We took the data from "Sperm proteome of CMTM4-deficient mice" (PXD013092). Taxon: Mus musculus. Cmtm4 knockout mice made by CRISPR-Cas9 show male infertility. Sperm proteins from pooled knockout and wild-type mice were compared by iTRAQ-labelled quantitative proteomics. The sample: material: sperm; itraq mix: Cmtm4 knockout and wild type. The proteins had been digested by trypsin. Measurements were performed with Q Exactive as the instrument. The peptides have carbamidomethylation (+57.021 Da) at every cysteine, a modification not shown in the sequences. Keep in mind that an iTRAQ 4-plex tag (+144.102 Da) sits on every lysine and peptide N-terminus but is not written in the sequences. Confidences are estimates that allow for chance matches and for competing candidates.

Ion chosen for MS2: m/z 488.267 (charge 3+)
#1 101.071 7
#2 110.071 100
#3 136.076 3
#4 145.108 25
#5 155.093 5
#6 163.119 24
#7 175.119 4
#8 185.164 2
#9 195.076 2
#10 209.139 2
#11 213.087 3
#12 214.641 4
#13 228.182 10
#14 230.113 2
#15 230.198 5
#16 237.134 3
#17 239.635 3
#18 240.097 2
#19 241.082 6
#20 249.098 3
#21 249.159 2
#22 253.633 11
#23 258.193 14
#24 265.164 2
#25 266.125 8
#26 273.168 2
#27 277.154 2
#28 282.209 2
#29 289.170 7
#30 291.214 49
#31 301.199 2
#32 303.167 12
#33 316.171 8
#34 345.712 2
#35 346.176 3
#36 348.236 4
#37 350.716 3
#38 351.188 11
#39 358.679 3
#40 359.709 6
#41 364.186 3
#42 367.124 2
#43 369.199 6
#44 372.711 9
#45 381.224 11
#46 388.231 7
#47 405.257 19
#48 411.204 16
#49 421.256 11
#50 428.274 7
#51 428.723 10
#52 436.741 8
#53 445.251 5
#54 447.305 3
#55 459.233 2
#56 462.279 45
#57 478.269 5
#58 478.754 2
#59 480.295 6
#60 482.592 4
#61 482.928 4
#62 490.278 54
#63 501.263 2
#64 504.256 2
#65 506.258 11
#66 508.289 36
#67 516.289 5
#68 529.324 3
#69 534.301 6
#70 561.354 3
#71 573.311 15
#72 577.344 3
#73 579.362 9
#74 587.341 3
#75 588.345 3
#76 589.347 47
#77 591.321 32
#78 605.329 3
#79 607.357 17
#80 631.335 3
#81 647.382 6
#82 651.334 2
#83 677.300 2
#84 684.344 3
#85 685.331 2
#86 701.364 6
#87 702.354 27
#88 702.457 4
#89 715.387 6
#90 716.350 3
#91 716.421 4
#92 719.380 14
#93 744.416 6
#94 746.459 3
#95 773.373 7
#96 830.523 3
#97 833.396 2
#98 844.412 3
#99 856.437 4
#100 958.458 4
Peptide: LYSVHQEGNK
How sure: 99%
Explained intensity: 68%; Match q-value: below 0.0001; Measured neutral mass: 1461.779 Da; Residues the ladder does not order: none
Annotation:
imm Q: 101.07
imm H: 110.07
imm Y: 136.08
intact tag: 145.11
VH-CO internal: 209.14
a(1): 230.20
VH internal: 237.13
b(1): 258.19
HQ internal: 266.13
y(1): 291.21
y(5)-H2O^2: 351.19
b(5)^2: 372.71
y(2)-NH3: 388.23
y(2): 405.26
b(2): 421.26
y(6)^2: 428.72
b(6)^2: 436.74
y(3)-NH3: 445.25
y(3): 462.28
a(3): 480.30
precursor-NH3^3: 482.59
precursor-NH3^3 isotope: 482.93
b(3)-H2O: 490.28
b(7)^2: 501.26
b(3): 508.29
y(4)-H2O: 573.31
a(4): 579.36
b(4)-H2O: 589.35
y(4): 591.32
b(4): 607.36
y(5)-H2O: 701.36
y(5)-NH3: 702.35
a(5): 716.42
y(5): 719.38
b(5): 744.42
y(6): 856.44